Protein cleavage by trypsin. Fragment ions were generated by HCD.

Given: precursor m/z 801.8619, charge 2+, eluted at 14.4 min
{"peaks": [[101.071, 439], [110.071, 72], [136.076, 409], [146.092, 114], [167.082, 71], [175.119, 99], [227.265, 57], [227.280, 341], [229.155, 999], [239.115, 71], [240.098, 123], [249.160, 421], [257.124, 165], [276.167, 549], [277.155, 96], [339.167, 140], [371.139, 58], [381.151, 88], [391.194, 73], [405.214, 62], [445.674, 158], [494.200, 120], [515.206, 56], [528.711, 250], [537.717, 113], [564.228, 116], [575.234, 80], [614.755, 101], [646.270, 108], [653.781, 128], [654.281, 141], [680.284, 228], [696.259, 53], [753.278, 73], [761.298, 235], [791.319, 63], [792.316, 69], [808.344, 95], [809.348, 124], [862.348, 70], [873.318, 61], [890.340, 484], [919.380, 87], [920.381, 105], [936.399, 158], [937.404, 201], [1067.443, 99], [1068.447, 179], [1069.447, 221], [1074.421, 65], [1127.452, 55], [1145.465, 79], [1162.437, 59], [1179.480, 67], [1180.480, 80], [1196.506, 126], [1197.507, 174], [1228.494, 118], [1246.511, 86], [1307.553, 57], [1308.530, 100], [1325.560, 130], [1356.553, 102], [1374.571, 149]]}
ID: HGHNEADEPSATQPL (0.99)
Explained intensity: 42%
Precursor neutral mass: 1601.709 Da
Fragment ions: 101.071 imm. Q; 110.071 imm. H; 229.155 y2; 381.151 b7++; 445.674 b8++; 494.200 b9++; 528.711 b10-H2O++; 537.717 b10++; 564.228 b11-H2O++; 575.234 b5; 614.755 b12-H2O++; 646.270 b6; 761.298 b7; 862.348 a8; 873.318 b8-NH3; 890.340 b8; 1074.421 b10; 1127.452 b11-H2O; 1145.465 b11; 1228.494 b12-H2O; 1246.511 b12; 1356.553 b13-H2O; 1374.571 b13